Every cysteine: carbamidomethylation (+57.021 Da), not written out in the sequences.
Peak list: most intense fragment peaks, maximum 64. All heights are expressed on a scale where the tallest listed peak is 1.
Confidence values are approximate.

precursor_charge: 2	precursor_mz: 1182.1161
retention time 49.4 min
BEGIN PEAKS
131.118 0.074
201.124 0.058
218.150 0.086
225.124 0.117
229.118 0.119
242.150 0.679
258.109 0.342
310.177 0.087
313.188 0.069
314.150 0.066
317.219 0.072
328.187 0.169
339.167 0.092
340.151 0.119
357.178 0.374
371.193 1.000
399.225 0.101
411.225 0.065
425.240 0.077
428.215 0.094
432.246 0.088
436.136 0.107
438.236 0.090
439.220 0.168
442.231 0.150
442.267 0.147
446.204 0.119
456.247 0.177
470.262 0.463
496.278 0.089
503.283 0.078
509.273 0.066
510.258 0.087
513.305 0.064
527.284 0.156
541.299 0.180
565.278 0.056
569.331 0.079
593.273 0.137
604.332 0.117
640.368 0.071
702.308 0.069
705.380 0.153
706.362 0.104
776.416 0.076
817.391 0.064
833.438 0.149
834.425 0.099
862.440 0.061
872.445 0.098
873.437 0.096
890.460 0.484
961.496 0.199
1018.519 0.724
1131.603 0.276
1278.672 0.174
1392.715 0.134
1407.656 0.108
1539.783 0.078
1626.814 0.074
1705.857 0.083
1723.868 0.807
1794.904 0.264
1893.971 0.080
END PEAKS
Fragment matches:
y2-NH3: 201.124
y2: 218.150
b2-NH3: 225.124
internal EV: 229.118
b2: 242.150
internal QE: 258.109
internal EVV-H2O: 310.177
y3: 317.219
internal EVV: 328.187
internal QEV-H2O: 339.167
internal QEV: 357.178
b3: 371.193
internal EVVA: 399.225
y4: 432.246
a4: 442.267
internal PSFN: 446.204
internal QEVV: 456.247
b4: 470.262
y5: 503.283
b5: 569.331
internal PSFNF: 593.273
y6: 604.332
b6: 640.368
y7: 705.380
internal PSFNFL: 706.362
y8: 776.416
y9: 833.438
y18++: 862.440
y10-H2O: 872.445
y10-NH3: 873.437
y10: 890.460
y11: 961.496
y12: 1018.519
y13: 1131.603
y14: 1278.672
y15: 1392.715
y16: 1539.783
y17: 1626.814
y18-H2O: 1705.857
y18: 1723.868
y19: 1794.904
y20: 1893.971
Putative peptide: IQEVVAPSFNFLGAGGATTADVAK (99%)
PTMs: none
Chemical formula: C106H167N27O34
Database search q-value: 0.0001
Neutral mass: 2362.218 Da
Order taken from the database: I1-Q2, A23-K24

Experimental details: This sample is of Prevotella intermedia ATCC 25611 = DSM 20706 origin. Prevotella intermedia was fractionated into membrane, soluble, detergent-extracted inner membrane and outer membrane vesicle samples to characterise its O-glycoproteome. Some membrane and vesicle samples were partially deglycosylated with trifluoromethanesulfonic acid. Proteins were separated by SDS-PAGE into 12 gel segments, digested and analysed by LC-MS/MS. The sample: strain: ATCC 25611. Proteins were proteolysed with trypsin. The experiment used Orbitrap Fusion Lumos as its mass spectrometer.